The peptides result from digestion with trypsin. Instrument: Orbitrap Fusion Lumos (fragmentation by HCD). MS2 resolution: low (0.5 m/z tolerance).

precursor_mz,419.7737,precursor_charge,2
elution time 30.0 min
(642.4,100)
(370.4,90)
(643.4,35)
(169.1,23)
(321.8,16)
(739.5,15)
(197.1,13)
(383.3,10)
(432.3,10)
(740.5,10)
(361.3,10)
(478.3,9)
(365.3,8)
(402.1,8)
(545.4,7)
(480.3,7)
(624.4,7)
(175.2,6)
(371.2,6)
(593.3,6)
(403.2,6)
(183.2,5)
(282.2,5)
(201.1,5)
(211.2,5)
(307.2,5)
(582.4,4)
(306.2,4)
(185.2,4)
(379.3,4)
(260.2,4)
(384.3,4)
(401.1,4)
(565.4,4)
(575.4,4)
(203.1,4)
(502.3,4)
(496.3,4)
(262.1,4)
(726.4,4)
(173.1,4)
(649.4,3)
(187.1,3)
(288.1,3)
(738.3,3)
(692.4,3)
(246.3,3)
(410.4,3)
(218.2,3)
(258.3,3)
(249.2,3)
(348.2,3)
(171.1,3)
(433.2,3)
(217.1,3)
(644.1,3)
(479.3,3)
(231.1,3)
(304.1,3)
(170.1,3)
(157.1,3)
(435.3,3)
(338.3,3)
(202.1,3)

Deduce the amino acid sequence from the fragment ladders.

Precursor m/z = 419.7737, charge = 2+, neutral mass = 837.533 Da.

The y series goes from the C-terminus, and its starting value is water plus a proton (19.018):
y2 260.2: +241.2 = a gap, perhaps K/Q + L/I
y3 361.3: +101.1 = T
y4 432.3: +71.0 = A
y5 545.4: +113.1 = L/I
y6 642.4: +97.0 = P
y7 739.5: +97.1 = P
Step from the final y ion to the whole peptide (MH+): 99.0 = V

b series (read from the N-terminus; start 1.007, a proton):
b2 197.1: +196.1 = a gap, perhaps P + V
b? 478.3: +281.2 = a gap, not read here
b? 692.4: +214.1 = a gap, perhaps D + V, or L/I + T
From the final b ion to the whole peptide (MH+ minus water): 128.1 = K/Q

b 692.4 plus y 260.2 differs from the neutral mass plus two protons by 113.1 = L/I

The matched peptide is VPPIATIK, calculated mass 837.532 Da. These steps cannot tell L from I or K from Q.

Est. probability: 0.99
Peaks accounted for: 169.1 is a(2) | 197.1 is b(2) | 260.2 is y(2) | 321.8 is y(6)(2+) | 361.3 is y(3) | 370.4 is y(7)(2+) | 432.3 is y(4) | 433.2 is y(4) M+1 | 478.3 is b(5) | 479.3 is b(5) M+1 | 545.4 is y(5) | 624.4 is y(6)-H2O | 642.4 is y(6) | 643.4 is y(6) M+1 | 692.4 is b(7) | 739.5 is y(7)